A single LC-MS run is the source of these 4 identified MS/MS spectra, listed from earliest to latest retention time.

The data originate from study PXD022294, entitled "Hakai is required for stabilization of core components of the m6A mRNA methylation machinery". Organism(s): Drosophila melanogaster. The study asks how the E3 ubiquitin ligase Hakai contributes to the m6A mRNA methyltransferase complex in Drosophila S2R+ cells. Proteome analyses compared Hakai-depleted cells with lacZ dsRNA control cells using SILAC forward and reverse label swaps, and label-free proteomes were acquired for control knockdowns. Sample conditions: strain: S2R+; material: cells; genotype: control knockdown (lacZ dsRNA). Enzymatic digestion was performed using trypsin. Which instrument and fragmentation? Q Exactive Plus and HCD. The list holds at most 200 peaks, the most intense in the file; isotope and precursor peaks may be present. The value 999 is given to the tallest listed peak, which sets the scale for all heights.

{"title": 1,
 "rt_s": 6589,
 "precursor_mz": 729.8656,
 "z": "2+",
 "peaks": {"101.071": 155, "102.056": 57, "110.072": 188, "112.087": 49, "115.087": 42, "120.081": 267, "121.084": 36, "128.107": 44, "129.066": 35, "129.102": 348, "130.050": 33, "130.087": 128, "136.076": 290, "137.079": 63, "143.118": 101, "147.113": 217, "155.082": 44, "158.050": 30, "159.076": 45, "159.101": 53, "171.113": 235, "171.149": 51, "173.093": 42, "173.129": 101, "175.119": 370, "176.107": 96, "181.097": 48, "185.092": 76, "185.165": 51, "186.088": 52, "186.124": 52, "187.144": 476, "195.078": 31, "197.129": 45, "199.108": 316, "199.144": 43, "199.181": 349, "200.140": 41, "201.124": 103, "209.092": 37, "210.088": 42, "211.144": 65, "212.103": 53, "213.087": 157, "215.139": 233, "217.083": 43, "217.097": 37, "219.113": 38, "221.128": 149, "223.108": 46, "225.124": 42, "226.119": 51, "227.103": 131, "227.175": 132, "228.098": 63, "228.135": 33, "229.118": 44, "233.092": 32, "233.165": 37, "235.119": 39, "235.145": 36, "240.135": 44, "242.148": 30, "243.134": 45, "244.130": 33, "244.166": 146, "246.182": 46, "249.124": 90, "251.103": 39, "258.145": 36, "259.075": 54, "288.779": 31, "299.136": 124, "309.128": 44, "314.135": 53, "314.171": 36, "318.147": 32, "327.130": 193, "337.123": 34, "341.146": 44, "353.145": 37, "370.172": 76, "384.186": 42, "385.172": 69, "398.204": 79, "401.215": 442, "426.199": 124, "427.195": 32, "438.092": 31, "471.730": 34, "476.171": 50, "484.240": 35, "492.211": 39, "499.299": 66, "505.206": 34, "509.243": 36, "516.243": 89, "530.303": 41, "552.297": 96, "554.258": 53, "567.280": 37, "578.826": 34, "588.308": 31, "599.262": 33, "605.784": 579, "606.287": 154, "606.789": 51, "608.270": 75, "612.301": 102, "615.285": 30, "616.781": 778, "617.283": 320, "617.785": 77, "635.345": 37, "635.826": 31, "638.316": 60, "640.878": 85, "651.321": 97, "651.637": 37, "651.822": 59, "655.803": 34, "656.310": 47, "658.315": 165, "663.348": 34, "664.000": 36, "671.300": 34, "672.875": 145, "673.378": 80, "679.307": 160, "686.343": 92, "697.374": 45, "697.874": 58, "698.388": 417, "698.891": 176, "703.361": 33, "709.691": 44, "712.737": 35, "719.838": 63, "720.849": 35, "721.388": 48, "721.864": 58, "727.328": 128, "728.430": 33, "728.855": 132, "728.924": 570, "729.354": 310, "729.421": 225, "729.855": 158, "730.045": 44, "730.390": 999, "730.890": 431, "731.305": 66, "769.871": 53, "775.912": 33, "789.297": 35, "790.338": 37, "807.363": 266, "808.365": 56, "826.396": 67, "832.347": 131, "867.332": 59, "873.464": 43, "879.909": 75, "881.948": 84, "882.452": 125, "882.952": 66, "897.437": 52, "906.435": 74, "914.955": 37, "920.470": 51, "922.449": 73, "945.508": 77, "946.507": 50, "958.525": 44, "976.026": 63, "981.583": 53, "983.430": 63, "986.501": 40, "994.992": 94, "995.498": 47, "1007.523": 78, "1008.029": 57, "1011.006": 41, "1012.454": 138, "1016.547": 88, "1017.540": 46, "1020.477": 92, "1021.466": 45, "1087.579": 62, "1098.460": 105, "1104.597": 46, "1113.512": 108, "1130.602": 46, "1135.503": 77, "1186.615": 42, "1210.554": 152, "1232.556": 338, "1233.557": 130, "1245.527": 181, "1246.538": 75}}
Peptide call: LLPDNVQYDPER
Conf.: very strong
Calculated mass: 1457.7151 Da; Bonds covered: 9 of 11; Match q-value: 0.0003; From protein: GH12965p (Dmel\CG11127, Q7JRM5); Residues: 352-363
Fragment annotation:
175.119: y1
401.215: y3
516.243: y4
679.307: y5
807.363: y6
906.435: y7
1020.477: y8
1135.503: y9
1232.556: y10
616.781: y10^2+
227.175: b2
384.186: y3-17
790.338: y6-17
608.270: y10-17^2+
635.345: b6-17
199.181: a2
327.130: internal PDN
426.199: internal PDNV
554.258: internal PDNVQ
101.071: immonium Q
102.056: immonium E
112.087: immonium R-17
136.076: immonium Y
137.079: immonium Y isotope
617.283: y10^2+ isotope
617.785: y10^2+ 2nd isotope
808.365: y6 isotope
1233.557: y10 isotope
Probably co-isolated: TLFDTEDAYQEK (2+, m/z 730.33): y1 147.113, b2 215.139, y4 567.280, y5 638.316, y8 983.430, y9 1098.460, y10 1245.527

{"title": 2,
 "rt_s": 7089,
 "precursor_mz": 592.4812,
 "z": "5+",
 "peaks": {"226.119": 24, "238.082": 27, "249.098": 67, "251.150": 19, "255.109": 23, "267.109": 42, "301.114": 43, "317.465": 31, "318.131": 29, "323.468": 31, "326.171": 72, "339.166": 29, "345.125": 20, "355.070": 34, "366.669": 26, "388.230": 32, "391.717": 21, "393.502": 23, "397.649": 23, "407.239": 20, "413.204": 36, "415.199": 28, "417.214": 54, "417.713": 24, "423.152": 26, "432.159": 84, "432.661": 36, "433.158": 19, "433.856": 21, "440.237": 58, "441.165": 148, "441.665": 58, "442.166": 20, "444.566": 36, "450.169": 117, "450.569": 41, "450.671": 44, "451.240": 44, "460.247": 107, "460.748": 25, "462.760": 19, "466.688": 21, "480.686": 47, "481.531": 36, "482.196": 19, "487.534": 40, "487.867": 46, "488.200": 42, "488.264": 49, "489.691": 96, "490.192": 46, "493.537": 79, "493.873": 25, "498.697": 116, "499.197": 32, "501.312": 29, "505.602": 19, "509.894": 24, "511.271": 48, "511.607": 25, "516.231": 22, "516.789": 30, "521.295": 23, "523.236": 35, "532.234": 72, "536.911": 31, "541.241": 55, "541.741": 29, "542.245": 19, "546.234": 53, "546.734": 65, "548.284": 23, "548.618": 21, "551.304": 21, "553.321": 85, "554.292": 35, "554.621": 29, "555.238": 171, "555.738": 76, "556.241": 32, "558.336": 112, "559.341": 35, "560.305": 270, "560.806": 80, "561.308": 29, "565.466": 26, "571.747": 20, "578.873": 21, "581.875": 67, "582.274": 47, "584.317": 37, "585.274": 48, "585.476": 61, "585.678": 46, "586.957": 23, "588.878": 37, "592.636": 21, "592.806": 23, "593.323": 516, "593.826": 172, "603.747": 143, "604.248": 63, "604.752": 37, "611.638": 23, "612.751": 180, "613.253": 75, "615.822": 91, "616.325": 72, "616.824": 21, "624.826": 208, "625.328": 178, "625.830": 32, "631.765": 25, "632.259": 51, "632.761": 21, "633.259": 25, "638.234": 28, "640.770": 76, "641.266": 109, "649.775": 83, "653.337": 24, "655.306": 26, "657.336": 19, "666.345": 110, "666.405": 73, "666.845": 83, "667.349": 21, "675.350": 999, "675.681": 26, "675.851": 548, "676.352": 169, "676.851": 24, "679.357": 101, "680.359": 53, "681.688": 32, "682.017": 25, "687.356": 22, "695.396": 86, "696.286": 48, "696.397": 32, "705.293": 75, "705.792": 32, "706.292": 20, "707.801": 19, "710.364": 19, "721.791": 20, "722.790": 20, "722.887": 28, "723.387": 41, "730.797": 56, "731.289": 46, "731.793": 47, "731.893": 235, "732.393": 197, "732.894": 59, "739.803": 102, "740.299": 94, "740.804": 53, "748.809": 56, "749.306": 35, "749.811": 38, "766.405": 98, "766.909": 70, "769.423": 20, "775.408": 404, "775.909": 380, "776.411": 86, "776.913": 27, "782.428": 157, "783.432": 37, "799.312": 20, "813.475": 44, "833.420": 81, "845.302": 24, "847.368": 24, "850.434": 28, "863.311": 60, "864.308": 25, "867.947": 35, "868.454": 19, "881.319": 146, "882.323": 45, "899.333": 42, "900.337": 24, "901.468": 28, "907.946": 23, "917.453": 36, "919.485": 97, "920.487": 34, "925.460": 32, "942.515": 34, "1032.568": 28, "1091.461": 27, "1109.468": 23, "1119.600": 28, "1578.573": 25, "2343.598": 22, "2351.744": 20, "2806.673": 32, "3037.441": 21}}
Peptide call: EHM(ox)SHSSSPIDGQSLTESLHSHGINVR
Conf.: very strong
Calculated mass: 2957.3686 Da; Bonds covered: 19 of 26; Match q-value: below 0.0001; From protein: Protein clueless (clu, A1ZAB5); Residues: 865-891
Fragment annotation:
388.230: y3
501.312: y4
558.336: y5
695.396: y6
782.428: y7
391.717: y7^2+
919.485: y8
460.247: y8^2+
1032.568: y9
516.789: y9^2+
1119.600: y10
560.305: y10^2+
624.826: y11^2+
675.350: y12^2+
450.569: y12^3+
731.893: y13^2+
488.264: y13^3+
775.408: y14^2+
867.947: y16^2+
925.460: y17^2+
687.356: y19^3+
267.109: b2
638.234: b5
899.333: b8
450.169: b8^2+
498.697: b9^2+
1109.468: b10
555.238: b10^2+
612.751: b11^2+
641.266: b12^2+
705.293: b13^2+
748.809: b14^2+
901.468: y8-18
451.240: y8-18^2+
551.304: y10-18^2+
615.822: y11-18^2+
666.345: y12-18^2+
722.887: y13-18^2+
766.405: y14-18^2+
249.098: b2-18
397.649: b7-18^2+
881.319: b8-18
441.165: b8-18^2+
489.691: b9-18^2+
1091.461: b10-18
546.234: b10-18^2+
603.747: b11-18^2+
632.259: b12-18^2+
696.286: b13-18^2+
739.803: b14-18^2+
847.368: b16-17^2+
588.878: prec-18^5+
251.150: internal LH
301.114: internal DGQ
318.131: internal TES
326.171: internal PID
413.204: internal SPID
441.665: b8-18^2+ isotope
442.166: b8-18^2+ 2nd isotope
450.671: b8^2+ isotope
460.748: y8^2+ isotope
490.192: b9-18^2+ isotope
499.197: b9^2+ isotope
546.734: b10-18^2+ isotope
555.738: b10^2+ isotope
556.241: b10^2+ 2nd isotope
559.341: y5 isotope
560.806: y10^2+ isotope
561.308: y10^2+ 2nd isotope
604.248: b11-18^2+ isotope
604.752: b11-18^2+ 2nd isotope
613.253: b11^2+ isotope
616.325: y11-18^2+ isotope
616.824: y11-18^2+ 2nd isotope
625.328: y11^2+ isotope
625.830: y11^2+ 2nd isotope
632.761: b12-18^2+ isotope
633.259: b12-18^2+ 2nd isotope
666.845: y12-18^2+ isotope
667.349: y12-18^2+ 2nd isotope
675.851: y12^2+ isotope
676.352: y12^2+ 2nd isotope
676.851: y12^2+ 3rd isotope
696.397: y6 isotope
705.792: b13^2+ isotope
706.292: b13^2+ 2nd isotope
723.387: y13-18^2+ isotope
732.393: y13^2+ isotope
732.894: y13^2+ 2nd isotope
740.299: b14-18^2+ isotope
740.804: b14-18^2+ 2nd isotope
749.306: b14^2+ isotope
749.811: b14^2+ 2nd isotope
766.909: y14-18^2+ isotope
775.909: y14^2+ isotope
776.411: y14^2+ 2nd isotope
776.913: y14^2+ 3rd isotope
783.432: y7 isotope
868.454: y16^2+ isotope
882.323: b8-18 isotope
900.337: b8 isotope
920.487: y8 isotope
Probably co-isolated: GSVEFLLHAGR (2+, m/z 593.32): y4 440.237, y5 553.321, y6 666.405, y7 813.475, y8 942.515

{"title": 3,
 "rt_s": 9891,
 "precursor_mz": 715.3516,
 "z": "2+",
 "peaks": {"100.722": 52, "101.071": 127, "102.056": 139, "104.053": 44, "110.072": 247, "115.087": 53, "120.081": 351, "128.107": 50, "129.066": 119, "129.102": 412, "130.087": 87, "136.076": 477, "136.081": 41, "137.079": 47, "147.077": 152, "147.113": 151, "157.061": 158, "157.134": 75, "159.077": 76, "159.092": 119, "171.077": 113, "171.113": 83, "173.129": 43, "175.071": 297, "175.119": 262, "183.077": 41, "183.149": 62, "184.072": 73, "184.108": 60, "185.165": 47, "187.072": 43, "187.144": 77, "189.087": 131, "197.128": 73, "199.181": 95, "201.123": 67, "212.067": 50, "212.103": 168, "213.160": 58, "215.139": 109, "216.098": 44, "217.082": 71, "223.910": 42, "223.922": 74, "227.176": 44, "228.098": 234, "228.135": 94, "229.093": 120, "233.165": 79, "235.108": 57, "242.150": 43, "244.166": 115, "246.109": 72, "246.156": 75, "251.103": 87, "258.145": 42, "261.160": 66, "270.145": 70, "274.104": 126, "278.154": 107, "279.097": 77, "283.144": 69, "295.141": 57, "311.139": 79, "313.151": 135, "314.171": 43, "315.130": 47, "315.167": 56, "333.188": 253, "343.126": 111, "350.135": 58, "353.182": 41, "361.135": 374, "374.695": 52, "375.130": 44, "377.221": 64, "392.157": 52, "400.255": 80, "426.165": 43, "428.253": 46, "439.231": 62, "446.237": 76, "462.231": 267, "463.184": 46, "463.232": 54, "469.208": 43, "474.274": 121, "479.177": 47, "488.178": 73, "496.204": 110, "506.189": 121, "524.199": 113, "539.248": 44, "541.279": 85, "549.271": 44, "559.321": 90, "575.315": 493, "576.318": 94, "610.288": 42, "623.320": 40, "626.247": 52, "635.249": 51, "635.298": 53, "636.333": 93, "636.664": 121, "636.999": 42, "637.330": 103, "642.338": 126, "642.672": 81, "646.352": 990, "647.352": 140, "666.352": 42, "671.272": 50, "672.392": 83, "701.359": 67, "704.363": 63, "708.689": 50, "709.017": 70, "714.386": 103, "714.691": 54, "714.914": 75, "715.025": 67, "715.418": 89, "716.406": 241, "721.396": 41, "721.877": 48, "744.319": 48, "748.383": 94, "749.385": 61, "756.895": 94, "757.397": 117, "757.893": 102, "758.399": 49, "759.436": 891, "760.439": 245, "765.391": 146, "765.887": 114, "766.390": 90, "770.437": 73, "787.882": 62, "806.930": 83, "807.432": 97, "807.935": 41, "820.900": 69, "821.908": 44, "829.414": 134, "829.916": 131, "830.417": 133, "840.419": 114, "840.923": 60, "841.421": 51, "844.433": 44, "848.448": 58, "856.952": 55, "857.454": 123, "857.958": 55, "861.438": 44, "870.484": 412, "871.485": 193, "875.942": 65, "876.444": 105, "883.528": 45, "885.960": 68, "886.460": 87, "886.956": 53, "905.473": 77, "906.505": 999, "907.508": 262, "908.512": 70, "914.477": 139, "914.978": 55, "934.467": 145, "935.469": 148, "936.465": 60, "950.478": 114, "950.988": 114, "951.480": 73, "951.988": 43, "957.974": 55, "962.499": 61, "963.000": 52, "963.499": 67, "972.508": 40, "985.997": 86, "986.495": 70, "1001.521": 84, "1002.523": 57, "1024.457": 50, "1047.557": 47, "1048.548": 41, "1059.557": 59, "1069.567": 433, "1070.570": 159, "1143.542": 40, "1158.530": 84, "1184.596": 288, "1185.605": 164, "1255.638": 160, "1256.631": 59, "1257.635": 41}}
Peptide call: SSADYFLALESAR
Conf.: very strong
Calculated mass: 1428.6885 Da; Bonds covered: 11 of 12; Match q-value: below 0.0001; From protein: NPC1 protein (Npc1a, Q9U5W1); Residues: 1046-1058
Fragment annotation:
175.119: y1
246.156: y2
333.188: y3
462.231: y4
575.315: y5
646.352: y6
759.436: y7
906.505: y8
1069.567: y9
1184.596: y10
1255.638: y11
175.071: b2
246.109: b3
361.135: b4
524.199: b5
671.272: b6
315.167: y6-17^2+
157.061: b2-18
228.098: b3-18
343.126: b4-18
506.189: b5-18
147.077: a2
496.204: a5
159.077: internal SA
187.072: internal AD
189.087: internal ES-28
217.082: internal ES
233.165: internal FL-28
251.103: internal DY-28
261.160: internal FL
274.104: internal SAD
279.097: internal DY
283.144: internal YF-28
311.139: internal YF
314.171: internal ALE
350.135: internal ADY
426.165: internal DYF
539.248: internal DYFL
102.056: immonium E
120.081: immonium F
136.076: immonium Y
137.079: immonium Y isotope
463.232: y4 isotope
576.318: y5 isotope
647.352: y6 isotope
760.439: y7 isotope
907.508: y8 isotope
908.512: y8 2nd isotope
1070.570: y9 isotope
1185.605: y10 isotope
1256.631: y11 isotope
1257.635: y11 2nd isotope

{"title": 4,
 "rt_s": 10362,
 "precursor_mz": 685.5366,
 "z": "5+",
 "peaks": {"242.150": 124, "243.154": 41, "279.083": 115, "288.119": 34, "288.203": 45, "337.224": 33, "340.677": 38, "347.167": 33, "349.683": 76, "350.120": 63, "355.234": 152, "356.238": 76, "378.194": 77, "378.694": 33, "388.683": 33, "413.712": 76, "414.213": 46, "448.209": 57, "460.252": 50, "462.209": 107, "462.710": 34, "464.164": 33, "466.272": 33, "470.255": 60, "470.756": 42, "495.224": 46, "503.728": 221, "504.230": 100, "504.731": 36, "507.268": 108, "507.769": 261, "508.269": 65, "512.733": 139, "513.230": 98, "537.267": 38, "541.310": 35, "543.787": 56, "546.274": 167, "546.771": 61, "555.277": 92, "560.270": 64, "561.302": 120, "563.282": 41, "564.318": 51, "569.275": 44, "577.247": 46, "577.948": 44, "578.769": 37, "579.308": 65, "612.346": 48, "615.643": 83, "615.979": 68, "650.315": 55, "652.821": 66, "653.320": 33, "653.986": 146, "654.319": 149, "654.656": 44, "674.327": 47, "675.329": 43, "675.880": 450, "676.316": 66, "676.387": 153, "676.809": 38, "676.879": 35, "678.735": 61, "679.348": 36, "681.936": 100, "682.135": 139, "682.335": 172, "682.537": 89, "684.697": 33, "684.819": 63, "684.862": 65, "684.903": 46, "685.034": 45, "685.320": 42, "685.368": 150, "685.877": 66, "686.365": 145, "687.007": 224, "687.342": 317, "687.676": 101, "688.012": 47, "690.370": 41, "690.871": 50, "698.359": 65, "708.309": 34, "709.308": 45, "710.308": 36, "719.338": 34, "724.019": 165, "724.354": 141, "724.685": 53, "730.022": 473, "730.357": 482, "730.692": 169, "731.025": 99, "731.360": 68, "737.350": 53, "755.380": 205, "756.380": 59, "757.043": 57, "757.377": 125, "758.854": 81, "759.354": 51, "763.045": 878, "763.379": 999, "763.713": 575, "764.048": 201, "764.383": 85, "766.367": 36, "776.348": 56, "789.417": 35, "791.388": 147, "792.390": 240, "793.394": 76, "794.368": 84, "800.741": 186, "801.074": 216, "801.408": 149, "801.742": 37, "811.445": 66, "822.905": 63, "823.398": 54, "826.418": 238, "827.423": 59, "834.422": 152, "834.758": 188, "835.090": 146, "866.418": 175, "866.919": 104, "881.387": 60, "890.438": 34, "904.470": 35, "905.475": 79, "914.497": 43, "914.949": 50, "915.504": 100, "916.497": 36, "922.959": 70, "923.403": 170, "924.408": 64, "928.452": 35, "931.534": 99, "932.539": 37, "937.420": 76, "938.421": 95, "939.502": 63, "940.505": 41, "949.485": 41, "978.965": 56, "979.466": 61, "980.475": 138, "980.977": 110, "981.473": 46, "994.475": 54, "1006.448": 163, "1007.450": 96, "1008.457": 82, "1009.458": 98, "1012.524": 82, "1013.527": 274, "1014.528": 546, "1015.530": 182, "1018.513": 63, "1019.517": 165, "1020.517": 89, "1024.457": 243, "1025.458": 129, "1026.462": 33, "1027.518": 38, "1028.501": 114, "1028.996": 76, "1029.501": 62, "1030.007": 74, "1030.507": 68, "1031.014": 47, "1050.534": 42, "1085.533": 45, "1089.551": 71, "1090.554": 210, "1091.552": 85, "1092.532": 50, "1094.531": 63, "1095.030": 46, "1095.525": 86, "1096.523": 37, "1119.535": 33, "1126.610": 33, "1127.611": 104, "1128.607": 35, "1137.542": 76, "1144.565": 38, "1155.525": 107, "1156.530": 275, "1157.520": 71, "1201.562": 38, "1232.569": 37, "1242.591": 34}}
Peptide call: FGKETSSGETIVEVDLSKEDDAFLAGHTIDGR
Conf.: very strong
Calculated mass: 3422.6478 Da; Bonds covered: 22 of 31; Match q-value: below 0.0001
Fragment annotation:
347.167: y3
460.252: y4
561.302: y5
698.359: y6
349.683: y6^2+
755.380: y7
378.194: y7^2+
826.418: y8
413.712: y8^2+
939.502: y9
470.255: y9^2+
543.787: y10^2+
579.308: y11^2+
758.854: y14^2+
822.905: y15^2+
866.418: y16^2+
577.948: y16^3+
922.959: y17^2+
615.643: y17^3+
980.475: y18^2+
653.986: y18^3+
1094.531: y20^2+
730.022: y20^3+
763.045: y21^3+
800.741: y22^3+
834.422: y23^3+
563.282: b5
650.315: b6
737.350: b7
794.368: b8
923.403: b9
462.209: b9^2+
1024.457: b10
512.733: b10^2+
1137.542: b11
569.275: b11^2+
890.438: b17^2+
340.677: y6-18^2+
1085.533: y20-18^2+
719.338: b7-18
388.683: b8-18^2+
1006.448: b10-18
503.728: b10-18^2+
1119.535: b11-18
560.270: b11-18^2+
674.327: b13-18^2+
681.936: prec-18^5+
682.135: prec-17^5+
242.150: internal LAG
288.119: internal GET
243.154: internal LAG isotope
378.694: y7^2+ isotope
414.213: y8^2+ isotope
462.710: b9^2+ isotope
470.756: y9^2+ isotope
504.230: b10-18^2+ isotope
504.731: b10-18^2+ 2nd isotope
513.230: b10^2+ isotope
615.979: y17^3+ isotope
654.319: y18^3+ isotope
654.656: y18^3+ 2nd isotope
682.335: prec-17^5+ isotope
682.537: prec-17^5+ 2nd isotope
730.357: y20^3+ isotope
730.692: y20^3+ 2nd isotope
731.025: y20^3+ 3rd isotope
756.380: y7 isotope
759.354: y14^2+ isotope
763.379: y21^3+ isotope
763.713: y21^3+ 2nd isotope
764.048: y21^3+ 3rd isotope
801.074: y22^3+ isotope
801.408: y22^3+ 2nd isotope
801.742: y22^3+ 3rd isotope
827.423: y8 isotope
834.758: y23^3+ isotope
835.090: y23^3+ 2nd isotope
866.919: y16^2+ isotope
924.408: b9 isotope
940.505: y9 isotope
980.977: y18^2+ isotope
981.473: y18^2+ 2nd isotope
1007.450: b10-18 isotope
1008.457: b10-18 2nd isotope
1009.458: b10-18 3rd isotope
1025.458: b10 isotope
1026.462: b10 2nd isotope
1095.030: y20^2+ isotope
1095.525: y20^2+ 2nd isotope